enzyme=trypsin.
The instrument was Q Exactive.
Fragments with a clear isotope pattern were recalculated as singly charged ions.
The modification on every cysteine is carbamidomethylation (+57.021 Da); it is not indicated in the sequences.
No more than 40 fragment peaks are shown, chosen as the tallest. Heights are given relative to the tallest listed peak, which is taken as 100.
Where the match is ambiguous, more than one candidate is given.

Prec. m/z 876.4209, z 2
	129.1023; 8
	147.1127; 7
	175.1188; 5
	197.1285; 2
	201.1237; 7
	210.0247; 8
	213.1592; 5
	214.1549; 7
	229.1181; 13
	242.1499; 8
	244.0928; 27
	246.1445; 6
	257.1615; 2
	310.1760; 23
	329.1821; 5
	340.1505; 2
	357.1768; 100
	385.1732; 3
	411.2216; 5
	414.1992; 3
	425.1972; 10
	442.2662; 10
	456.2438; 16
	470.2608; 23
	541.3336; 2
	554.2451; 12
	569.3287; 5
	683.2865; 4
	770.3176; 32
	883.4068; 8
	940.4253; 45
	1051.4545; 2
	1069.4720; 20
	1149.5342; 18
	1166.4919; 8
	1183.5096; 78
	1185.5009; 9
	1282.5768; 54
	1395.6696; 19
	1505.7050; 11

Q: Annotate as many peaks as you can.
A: 357.1768: b3+, 1183.5096: y10+, 1282.5768: y11+, 940.4253: y8+, 770.3176: y6+, 244.0928: int. DQ, 310.1760: y2+, 470.2608: b4+, 1069.4720: y9+, 1395.6696: y12+, 456.2438: int. DQLV, 229.1181: b2+, 554.2451: y4+, 1505.7050: y13-H2O+, 442.2662: a4+, 883.4068: y7+, 1166.4919: y10-NH3+, 242.1499: int. QL, 129.1023: y1-H2O+, 147.1127: y1+, 214.1549: int. QL-CO, 201.1237: a2+, 569.3287: b5+, 213.1592: int. LV, 329.1821: a3+, 683.2865: y5+, 414.1992: int. NEGL, 1051.4545: y9-H2O+, 541.3336: a5+, 340.1505: b3-NH3+

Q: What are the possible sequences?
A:
  IDQLVNEGLSEEDYK [confident]

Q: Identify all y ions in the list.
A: y1, y2, y4, y5, y6, y7, y8, y9, y10, y11 and y12.

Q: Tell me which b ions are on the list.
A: b2, b3, b4 and b5.